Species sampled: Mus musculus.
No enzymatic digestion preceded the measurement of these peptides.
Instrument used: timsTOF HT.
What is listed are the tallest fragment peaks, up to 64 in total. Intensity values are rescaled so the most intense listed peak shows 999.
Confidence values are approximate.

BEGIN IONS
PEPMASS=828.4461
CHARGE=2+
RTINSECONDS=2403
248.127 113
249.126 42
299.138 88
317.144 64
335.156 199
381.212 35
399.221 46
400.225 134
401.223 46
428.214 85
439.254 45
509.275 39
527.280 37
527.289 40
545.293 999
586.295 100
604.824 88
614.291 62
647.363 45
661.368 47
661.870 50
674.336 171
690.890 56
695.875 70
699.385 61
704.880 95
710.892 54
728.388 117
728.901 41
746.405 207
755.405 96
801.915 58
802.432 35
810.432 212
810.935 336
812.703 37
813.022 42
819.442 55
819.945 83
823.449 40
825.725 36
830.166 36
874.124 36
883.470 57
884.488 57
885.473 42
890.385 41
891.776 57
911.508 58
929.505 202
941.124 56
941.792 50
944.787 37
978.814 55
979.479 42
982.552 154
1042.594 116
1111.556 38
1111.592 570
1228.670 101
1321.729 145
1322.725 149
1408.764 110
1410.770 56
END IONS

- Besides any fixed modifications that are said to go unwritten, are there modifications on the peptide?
  Modifications to report: none.

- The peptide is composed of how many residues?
  The peptide is 15 residues long.

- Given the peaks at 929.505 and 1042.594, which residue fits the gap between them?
  Subtraction gives 113.089, which matches the residue mass of leucine or isoleucine (L/I) (113.084).

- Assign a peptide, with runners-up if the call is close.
  1. AEGGLWLRVEPLSTQ: 99%

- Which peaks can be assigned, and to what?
  y_2 248.127, y_3-H2O 317.144, y_3 335.156, int(PLST) 399.221, b_5 428.214, int(VEPL) 439.254, y_5-H2O 527.280, y_5 545.293, a_6 586.295, b_11^2 604.824, b_6 614.291, b_12^2 661.368, b_12^2 isotope 661.870, y_6 674.336, y_12-H2O^2 690.890, b_13-H2O^2 695.875, b_13^2 704.880, b_14-H2O^2 746.405, b_14^2 755.405, parent-H2O^2 819.442, parent-H2O^2 isotope 819.945, b_8 883.470, y_8-H2O 911.508, y_8 929.505, b_9 982.552, y_9 1042.594, b_10 1111.592, y_10 1228.670, b_12 1321.729, b_12 isotope 1322.725, b_13 1408.764

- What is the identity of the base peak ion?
  m/z 545.293 = y_5; the last 5 residues (PLSTQ), charge 1+.